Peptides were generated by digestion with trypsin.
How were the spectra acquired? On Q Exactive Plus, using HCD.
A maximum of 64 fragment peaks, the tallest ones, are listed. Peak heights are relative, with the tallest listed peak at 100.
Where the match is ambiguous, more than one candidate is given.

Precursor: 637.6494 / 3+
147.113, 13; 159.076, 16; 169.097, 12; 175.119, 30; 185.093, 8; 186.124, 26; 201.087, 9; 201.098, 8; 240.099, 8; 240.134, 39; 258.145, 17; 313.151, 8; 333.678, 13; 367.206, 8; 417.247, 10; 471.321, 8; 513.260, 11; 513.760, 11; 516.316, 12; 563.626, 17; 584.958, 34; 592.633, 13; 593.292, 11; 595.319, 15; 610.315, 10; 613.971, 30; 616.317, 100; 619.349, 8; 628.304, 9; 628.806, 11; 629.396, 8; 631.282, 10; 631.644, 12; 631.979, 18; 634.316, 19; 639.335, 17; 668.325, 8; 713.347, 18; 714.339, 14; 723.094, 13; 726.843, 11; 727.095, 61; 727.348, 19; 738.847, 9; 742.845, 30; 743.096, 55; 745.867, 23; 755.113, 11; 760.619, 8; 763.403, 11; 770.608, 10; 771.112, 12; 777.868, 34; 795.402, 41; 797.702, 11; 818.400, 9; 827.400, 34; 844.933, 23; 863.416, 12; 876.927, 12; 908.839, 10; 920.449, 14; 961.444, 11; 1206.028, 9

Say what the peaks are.
175.119  y(1) +R
417.247  y(3) +IE
516.316  y(4) +V
513.260  y(8)++
713.347  y(11)++ +ERD
777.868  y(12)++ +E
827.400  y(13)++ +V
876.927  y(14)++ +V
584.958  y(14)+++
920.449  y(15)++ +S
613.971  y(15)+++
159.076  b(2) +AS
258.145  b(3) +V
745.867  y(12)-CH4SO++
795.402  y(13)-CH4SO++
818.400  y(13)-H2O++
844.933  y(14)-CH4SO++
240.134  b(3)-H2O
738.847  b(13)-H2O++
616.317  p-CH4SO+++
631.644  p-H2O+++
631.979  p-NH3+++
513.760  y(8)++ isotope

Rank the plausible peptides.
ASVVEERDSM[+15.9949]M[+15.9949]KVIER
Assignment confidence: very high, 99%